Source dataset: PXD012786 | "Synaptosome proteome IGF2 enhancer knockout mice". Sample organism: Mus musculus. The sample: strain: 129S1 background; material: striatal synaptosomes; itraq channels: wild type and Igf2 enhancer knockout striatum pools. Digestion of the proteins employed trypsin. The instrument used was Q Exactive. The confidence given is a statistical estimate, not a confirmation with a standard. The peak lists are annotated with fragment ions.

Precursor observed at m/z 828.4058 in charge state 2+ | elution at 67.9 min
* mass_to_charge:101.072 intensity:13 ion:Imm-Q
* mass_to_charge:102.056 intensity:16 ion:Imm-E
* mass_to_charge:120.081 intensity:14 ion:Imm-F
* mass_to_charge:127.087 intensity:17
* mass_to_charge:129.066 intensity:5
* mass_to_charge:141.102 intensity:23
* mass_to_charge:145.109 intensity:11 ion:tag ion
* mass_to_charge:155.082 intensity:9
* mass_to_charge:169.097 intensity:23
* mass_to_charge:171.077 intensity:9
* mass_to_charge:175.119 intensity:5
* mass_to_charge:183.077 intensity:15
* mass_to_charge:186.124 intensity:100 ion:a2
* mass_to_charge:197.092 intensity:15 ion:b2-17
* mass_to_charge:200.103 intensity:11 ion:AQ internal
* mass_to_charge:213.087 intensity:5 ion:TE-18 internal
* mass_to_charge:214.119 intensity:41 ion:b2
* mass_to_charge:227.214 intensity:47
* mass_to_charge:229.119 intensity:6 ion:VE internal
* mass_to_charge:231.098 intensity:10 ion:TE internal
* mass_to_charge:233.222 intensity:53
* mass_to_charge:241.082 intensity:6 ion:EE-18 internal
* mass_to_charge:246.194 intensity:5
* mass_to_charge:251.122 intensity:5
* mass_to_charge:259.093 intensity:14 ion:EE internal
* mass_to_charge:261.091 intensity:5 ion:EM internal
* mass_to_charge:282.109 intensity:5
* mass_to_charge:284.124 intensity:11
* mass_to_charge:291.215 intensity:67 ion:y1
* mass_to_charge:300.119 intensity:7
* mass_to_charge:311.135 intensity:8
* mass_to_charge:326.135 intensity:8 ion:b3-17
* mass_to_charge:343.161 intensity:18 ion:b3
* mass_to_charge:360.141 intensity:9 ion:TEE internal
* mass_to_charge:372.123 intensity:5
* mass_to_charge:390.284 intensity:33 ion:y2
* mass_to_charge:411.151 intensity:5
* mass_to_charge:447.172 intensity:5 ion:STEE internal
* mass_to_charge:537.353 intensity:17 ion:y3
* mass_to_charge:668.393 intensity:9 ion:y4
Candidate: NVEAQSTEEMFVK(+144.10)
Match probability: 99%
Modified residues: an iTRAQ 4-plex tag on K13
Chemical formula: C68[13C]3H114N17[15N]O25S
Share of listed intensity explained: 63%
Cleavages seen: 6 of 12
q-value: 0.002
Protein's organism: Mus musculus